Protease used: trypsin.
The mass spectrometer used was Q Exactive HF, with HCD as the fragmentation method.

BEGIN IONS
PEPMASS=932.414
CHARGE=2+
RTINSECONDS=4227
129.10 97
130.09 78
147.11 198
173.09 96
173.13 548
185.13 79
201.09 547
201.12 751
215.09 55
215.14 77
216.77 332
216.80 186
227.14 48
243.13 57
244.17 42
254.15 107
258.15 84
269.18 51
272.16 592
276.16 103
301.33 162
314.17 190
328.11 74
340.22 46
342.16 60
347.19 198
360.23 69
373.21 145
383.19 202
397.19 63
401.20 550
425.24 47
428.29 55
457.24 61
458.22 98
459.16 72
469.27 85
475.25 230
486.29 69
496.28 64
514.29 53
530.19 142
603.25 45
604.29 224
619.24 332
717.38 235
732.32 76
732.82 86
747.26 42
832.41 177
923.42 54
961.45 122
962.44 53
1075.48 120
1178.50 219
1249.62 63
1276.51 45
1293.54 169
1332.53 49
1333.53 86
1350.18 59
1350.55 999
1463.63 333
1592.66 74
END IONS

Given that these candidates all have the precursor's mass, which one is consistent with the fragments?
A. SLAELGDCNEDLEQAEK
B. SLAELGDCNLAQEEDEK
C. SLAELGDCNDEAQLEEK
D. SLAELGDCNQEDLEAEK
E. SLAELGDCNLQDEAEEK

Choice A (SLAELGDCNEDLEQAEK). Looking at matched b and y ions, we get 19 for A, 14 for B, 15 for C, 15 for D and 14 for E.

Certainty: high, 99%
Assigned peaks: 147.11 y1 | 276.16 y2 | 347.19 y3 | 475.25 y4 | 604.29 y5 | 717.38 y6 | 832.41 y7 | 961.45 y8 | 1075.48 y9 | 1178.50 y10 | 1293.54 y11 | 1350.55 y12 | 1463.63 y13 | 732.32 y13^2 | 1592.66 y14 | 201.12 b2 | 272.16 b3 | 401.20 b4 | 514.29 b5 | 129.10 y1-H2O | 130.09 y1-NH3 | 258.15 y2-H2O | 457.24 y4-H2O | 458.22 y4-NH3 | 1276.51 y11-NH3 | 1332.53 y12-H2O | 1333.53 y12-NH3 | 254.15 b3-H2O | 383.19 b4-H2O | 496.28 b5-H2O | 173.13 a2 | 244.17 a3 | 373.21 a4 | 486.29 a5 | 923.42 precursor-H2O^2 | 173.09 int. AE-CO | 185.13 int. LA | 201.09 int. AE | 215.14 int. EL-CO | 243.13 int. EL | 314.17 int. LAE | 732.82 y13^2 isotope